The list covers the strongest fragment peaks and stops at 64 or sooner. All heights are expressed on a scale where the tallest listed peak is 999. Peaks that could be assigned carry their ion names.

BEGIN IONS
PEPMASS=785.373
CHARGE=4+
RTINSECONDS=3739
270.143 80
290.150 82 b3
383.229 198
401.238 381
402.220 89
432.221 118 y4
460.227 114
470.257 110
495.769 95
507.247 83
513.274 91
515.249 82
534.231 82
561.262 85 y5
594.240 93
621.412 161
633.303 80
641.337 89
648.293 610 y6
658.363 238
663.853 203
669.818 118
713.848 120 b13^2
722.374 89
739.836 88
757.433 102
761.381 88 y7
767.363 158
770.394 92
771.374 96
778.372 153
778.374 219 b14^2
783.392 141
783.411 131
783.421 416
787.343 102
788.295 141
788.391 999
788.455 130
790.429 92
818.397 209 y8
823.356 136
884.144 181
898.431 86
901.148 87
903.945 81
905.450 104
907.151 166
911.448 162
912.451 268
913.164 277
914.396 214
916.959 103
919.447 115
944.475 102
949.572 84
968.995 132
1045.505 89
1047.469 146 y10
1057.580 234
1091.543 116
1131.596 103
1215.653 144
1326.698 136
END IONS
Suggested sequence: AFASLINSQHDLEELYLM[Oxidation]NDGISEDAAR - 90%
Modified residues: oxidation on M18; Calculated monoisotopic mass: 3137.4612 Da; Intensity explained: 17%; Precursor neutral mass: 3137.463 Da; Order not fixed by the main ion series: A1-A3, S4-E13, L15-M18, N19-D20, D25-R28

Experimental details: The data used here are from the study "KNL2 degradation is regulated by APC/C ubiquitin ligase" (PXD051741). The origin of the sample is Arabidopsis thaliana. enzyme=trypsin. Instrument = maXis.